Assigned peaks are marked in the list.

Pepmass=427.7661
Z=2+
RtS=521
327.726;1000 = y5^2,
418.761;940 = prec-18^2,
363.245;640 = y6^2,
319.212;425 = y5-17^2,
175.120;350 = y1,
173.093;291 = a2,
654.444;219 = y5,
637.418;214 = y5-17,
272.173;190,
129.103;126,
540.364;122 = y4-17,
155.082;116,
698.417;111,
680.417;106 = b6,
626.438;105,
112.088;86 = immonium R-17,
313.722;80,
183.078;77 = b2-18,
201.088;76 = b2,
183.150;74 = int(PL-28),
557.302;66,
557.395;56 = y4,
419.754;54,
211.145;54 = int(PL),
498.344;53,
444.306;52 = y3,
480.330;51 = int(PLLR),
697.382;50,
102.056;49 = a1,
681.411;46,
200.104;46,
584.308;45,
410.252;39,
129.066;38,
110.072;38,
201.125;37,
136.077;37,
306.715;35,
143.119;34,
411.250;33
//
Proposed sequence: EAPLLRR, probability 98%
Chemical formula: C37H67N13O10
Error: +5.0 ppm
Share of listed intensity explained: 78%
Bond coverage: 5 of 6
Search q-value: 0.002
Protein match: Orotidine 5'-phosphate decarboxylase (pyrF, A0A8S0VYB1)
Stretches of unproven order: L5-R6

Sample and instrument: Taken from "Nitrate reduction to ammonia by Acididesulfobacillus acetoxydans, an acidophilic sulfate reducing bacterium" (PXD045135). Organism(s): Acididesulfobacillus acetoxydans. Experimental condition: strain: DSM 29876; material: cells; medium: anoxic basal medium with glycerol and yeast extract; time: mid-exponential phase; treatment: sulfate as electron acceptor (20 mM sulfate). The protease used was trypsin. The peptide ions were fragmented by HCD; the mass spectrometer was Orbitrap Exploris 480.